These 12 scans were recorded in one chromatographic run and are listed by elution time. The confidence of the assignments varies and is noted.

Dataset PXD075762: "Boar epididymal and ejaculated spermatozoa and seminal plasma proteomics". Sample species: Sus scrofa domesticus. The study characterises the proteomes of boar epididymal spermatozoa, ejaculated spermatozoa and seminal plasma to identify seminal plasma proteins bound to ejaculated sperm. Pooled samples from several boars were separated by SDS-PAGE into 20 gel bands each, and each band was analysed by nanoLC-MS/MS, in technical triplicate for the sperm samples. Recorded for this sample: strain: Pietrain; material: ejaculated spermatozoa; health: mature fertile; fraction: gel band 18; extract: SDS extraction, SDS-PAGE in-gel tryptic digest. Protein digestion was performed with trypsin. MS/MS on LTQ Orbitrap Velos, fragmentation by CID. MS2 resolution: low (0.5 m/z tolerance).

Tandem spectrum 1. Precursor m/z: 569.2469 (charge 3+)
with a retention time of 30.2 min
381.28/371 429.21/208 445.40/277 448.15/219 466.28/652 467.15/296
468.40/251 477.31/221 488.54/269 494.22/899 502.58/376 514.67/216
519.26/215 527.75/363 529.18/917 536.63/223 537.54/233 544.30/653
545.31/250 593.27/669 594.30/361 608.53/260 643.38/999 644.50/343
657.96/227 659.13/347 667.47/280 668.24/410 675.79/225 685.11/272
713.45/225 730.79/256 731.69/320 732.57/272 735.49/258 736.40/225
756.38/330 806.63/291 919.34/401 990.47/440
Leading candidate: NEKFDFGHW(+15.99)GHC(+57.02)R
Assignment confidence: long shot
Runners-up: NEKFDFGH(+15.99)WGHC(+57.02)R (long shot); NEKFDFGHWGH(+15.99)C(+57.02)R (long shot)
Localization is not certain.
Labelled peaks under the best match:
mz,ion
529.18,y4
668.24,y10++
731.69,y11++
488.54,b8++ or y11+++
536.63,y8++
519.26,b4

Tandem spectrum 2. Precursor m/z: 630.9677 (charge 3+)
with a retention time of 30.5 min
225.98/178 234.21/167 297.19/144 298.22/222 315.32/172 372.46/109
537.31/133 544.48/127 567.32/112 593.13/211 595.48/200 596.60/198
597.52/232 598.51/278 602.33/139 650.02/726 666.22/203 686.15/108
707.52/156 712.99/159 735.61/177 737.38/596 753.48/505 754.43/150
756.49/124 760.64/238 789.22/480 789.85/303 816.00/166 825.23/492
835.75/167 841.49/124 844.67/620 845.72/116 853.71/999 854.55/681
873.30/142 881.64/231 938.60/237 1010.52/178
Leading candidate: no reliable match

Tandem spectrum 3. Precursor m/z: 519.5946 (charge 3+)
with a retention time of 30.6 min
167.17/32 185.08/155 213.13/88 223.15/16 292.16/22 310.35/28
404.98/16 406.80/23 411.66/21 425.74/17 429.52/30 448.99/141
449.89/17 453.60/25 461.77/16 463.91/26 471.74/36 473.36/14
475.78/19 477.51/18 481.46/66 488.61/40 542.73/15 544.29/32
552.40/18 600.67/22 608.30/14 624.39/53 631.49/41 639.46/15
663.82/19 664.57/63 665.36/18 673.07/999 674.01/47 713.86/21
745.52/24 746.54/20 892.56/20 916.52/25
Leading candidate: DPPGK(+57.02)IFNSDGPQK
Assignment confidence: likely
Labelled peaks:
mz,ion
673.07,y12++
185.08,a2
448.99,y12+++
213.13,b2
481.46,y13+++
624.39,y11++
631.49,y6
544.29,y5
429.52,y4
310.35,b3
463.91,b8++
745.52,y7
406.80,b7++
892.56,y8

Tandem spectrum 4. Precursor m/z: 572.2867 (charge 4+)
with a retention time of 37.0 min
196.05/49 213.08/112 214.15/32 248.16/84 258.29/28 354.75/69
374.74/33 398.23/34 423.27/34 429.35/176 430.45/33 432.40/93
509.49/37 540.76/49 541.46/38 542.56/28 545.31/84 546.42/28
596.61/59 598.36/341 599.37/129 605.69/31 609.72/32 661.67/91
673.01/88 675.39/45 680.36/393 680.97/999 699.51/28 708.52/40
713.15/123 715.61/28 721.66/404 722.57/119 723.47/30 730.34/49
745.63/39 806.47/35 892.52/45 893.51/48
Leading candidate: SC(+57.02)GGVLRDPPGK(+57.02)IFNSDGPQK
Assignment confidence: long shot
Labelled peaks:
mz,ion
721.66,y13++
680.36,y19+++
429.35,y4
661.67,y18+++
673.01,y12++
248.16,b2
730.34,b7
892.52,y8
423.27,b8++
430.45,y4 M+1
258.29,y2-NH3

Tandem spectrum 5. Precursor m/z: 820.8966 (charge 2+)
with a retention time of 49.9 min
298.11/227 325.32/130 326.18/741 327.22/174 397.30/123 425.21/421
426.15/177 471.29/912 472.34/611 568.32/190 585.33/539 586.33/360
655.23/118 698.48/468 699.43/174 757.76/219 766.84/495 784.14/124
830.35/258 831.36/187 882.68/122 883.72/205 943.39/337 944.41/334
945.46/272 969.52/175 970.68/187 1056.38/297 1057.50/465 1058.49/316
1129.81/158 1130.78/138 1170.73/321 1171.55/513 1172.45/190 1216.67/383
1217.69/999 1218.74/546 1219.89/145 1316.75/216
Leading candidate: (+27.99)-C(+57.02)HVSC(+57.02)SALLNPNLK
Assignment confidence: likely
Labelled peaks:
mz,ion
471.29,y4
326.18,b2
585.33,y5
698.48,y6
425.21,b3
1216.67,y11
943.39,b8
1056.38,b9
830.35,b7
298.11,a2
568.32,y5-NH3
969.52,y9
699.43,y6 M+1
1129.81,y10
1130.78,y10 M+1
397.30,a3
882.68,y8
655.23,b5-NH3

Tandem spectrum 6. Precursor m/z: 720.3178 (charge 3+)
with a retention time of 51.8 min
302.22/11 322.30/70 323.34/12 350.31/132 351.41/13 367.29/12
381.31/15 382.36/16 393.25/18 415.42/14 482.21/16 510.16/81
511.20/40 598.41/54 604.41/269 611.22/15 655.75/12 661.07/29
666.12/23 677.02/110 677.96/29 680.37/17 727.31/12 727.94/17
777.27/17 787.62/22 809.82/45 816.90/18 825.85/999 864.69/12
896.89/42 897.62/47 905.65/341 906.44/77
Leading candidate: YWC(+57.02)PVTPNYDQDRAW(+31.99)R
Assignment confidence: long shot
Labelled peaks:
mz,ion
825.85,y13++
905.65,y14++
604.41,y14+++
350.31,b2
677.02,y10++
510.16,b3
322.30,a2
666.12,y15+++
351.41,b2 M+1

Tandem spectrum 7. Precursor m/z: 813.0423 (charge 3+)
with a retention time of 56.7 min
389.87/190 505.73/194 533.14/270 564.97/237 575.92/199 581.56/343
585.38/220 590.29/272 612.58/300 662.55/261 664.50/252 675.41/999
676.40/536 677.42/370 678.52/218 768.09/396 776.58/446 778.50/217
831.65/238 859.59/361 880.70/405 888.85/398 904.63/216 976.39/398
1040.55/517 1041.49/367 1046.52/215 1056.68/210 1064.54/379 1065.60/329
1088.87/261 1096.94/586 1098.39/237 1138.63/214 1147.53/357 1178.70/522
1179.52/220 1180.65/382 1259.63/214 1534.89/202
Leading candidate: RGM(+15.99)GAWPSWTLNC(+57.02)QNSDTLAR
Assignment confidence: long shot
Labelled peaks:
mz,ion
675.41,b6
1096.94,b19++
676.40,b6 M+1
1178.70,y10
776.58,y7
888.85,b15++
1064.54,y9
859.59,b8
533.14,y9++
662.55,y6
831.65,b14++
564.97,b10-H2O++
1179.52,y10 M+1
904.63,y8
1046.52,y9-H2O
1259.63,b11

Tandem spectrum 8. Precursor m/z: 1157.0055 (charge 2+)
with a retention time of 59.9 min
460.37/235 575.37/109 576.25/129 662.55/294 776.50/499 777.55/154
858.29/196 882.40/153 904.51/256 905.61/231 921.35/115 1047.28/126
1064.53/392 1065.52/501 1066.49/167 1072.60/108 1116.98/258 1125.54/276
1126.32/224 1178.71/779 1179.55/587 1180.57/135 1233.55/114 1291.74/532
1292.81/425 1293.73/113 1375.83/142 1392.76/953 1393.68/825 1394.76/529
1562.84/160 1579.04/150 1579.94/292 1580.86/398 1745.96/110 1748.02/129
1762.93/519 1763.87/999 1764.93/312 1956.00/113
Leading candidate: GM(+15.99)GAW(+31.99)PSWTLNC(+57.02)QNSDTLAR
Assignment confidence: very likely
Mods: oxidation on M2, dioxidation on W5 and carbamidomethylation on C12; Mass error: +0.6 ppm
Labelled peaks:
mz,ion
1392.76,y12
1393.68,y12 M+1
1178.71,y10
1179.55,y10 M+1
1291.74,y11
1762.93,y15
776.50,y7
1292.81,y11 M+1
1064.53,y9
662.55,y6
904.51,y8
460.37,y4
777.55,y7 M+1
882.40,y15++
921.35,b8
1745.96,y15-NH3
575.37,y5

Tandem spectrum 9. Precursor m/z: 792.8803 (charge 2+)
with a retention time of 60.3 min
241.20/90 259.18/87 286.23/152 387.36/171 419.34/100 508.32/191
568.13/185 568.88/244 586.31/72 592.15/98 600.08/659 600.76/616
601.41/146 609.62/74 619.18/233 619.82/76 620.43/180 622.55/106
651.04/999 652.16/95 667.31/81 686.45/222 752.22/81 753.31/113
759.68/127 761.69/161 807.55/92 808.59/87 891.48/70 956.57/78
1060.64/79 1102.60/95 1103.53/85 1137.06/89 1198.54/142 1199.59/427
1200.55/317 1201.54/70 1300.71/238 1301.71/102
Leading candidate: WVTPMM(+31.99)GELYGLR
Assignment confidence: long shot
Runners-up: WVTPM(+31.99)MGELYGLR (long shot)
Localization is not certain.
Labelled peaks under the best match:
mz,ion
600.08,y10++
508.32,y4
387.36,b3
286.23,b2
1198.54,y10
807.55,y7

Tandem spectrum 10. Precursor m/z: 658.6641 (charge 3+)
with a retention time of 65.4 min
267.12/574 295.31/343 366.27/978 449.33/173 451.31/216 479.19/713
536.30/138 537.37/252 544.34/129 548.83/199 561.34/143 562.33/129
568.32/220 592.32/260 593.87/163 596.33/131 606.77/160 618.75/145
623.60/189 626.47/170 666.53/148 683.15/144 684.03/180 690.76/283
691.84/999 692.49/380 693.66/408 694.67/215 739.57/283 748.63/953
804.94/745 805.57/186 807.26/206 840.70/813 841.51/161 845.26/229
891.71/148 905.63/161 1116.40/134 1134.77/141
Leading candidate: FFALLTPTW(+31.99)KAETTC(+57.02)R
Assignment confidence: likely
Labelled peaks:
mz,ion
691.84,y11++
366.27,b3
748.63,y12++
840.70,y14++
804.94,y13++
479.19,b4
267.12,a2
693.66,b6
295.31,b2
739.57,y12-H2O++
592.32,b5
537.37,y4
451.31,a4
694.67,b6 M+1
666.53,y5
891.71,b8 or b15-H2O++
683.15,y11-H2O++

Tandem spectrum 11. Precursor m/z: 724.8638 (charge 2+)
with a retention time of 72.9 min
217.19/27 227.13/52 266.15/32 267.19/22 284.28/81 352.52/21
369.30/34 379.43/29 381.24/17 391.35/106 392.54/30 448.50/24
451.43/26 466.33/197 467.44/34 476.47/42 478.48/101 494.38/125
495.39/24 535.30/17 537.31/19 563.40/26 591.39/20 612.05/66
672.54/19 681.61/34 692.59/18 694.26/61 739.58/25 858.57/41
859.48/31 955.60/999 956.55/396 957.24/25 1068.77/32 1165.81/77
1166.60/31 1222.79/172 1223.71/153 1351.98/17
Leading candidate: PEGPLPFPYFER
Assignment confidence: near certain
Mods: none; Mass error: -0.4 ppm
Labelled peaks:
mz,ion
955.60,y7
956.55,y7 M+1
466.33,a5
1222.79,y10
1223.71,y10 M+1
494.38,b5
478.48,y7++
284.28,b3
1165.81,y9
612.05,y10++
227.13,b2
476.47,b5-H2O
858.57,y6
1068.77,y8
266.15,b3-H2O
451.43,y3
563.40,a6
495.39,b5 M+1
591.39,b6
381.24,b4

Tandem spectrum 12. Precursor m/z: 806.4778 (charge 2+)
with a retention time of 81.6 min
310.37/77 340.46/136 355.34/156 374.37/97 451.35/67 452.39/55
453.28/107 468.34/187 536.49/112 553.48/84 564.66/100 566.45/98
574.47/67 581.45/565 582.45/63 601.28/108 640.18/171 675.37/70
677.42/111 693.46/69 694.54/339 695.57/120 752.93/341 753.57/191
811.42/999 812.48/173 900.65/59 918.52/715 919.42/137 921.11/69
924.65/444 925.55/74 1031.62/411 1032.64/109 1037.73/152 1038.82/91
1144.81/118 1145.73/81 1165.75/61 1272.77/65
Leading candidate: IILQILP(+15.99)LNLTC(+57.02)GK
Assignment confidence: toss-up
Labelled peaks:
mz,ion
918.52,y8
581.45,b5
1031.62,y9
694.54,b6
468.34,b4
919.42,y8 M+1
340.46,b3
695.57,b6 M+1
1144.81,y10
677.42,b6-NH3
1032.64,y9 M+1
553.48,a5
1145.73,y10 M+1
675.37,y6-NH3
693.46,y12++
451.35,b4-NH3
1272.77,y11
582.45,b5 M+1
900.65,y8-H2O